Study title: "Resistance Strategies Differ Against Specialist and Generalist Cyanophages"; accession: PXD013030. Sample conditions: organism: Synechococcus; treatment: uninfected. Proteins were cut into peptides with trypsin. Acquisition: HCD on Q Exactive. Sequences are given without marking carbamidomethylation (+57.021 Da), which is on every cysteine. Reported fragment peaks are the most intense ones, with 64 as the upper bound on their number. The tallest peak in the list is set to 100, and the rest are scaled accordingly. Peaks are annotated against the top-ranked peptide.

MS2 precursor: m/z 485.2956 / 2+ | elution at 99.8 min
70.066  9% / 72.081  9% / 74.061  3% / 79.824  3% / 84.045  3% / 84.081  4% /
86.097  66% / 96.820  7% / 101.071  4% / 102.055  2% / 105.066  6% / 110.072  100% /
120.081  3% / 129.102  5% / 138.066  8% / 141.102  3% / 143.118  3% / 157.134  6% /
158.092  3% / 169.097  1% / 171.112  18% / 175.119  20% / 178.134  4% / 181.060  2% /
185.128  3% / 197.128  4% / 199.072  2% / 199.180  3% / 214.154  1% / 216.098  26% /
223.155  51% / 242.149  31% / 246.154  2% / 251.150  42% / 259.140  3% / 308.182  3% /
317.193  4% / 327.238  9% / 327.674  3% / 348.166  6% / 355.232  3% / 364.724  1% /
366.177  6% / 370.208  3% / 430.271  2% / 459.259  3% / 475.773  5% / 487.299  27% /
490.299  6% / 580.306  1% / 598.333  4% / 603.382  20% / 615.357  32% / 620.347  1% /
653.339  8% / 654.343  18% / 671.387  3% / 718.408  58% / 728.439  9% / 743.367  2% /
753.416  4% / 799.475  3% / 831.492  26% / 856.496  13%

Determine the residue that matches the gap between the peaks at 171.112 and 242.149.
Observed difference: 71.037. Matching residue: alanine (A). Residue mass: 71.037.

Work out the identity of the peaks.
  175.12 y1
  246.15 y2
  317.19 y3
  430.27 y4
  487.30 y5
  615.36 y6
  308.18 y6++
  728.44 y7
  364.72 y7++
  799.48 y8
  856.50 y9
  171.11 b2
  242.15 b3
  355.23 b4
  158.09 y1-NH3
  598.33 y6-NH3
  143.12 a2
  214.15 a3
  327.24 a4
  370.21 GAIQ internal
  84.05 imm Q-NH3
  86.10 imm L/I
  101.07 imm Q

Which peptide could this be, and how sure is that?
IGAIQGLAAR 99%

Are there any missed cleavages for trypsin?
Zero.

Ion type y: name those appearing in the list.
y1, y2, y3, y4, y5, y6, y7, y8 and y9.

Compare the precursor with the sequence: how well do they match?
Error in ppm: -0.1 (calculated m/z 485.2956).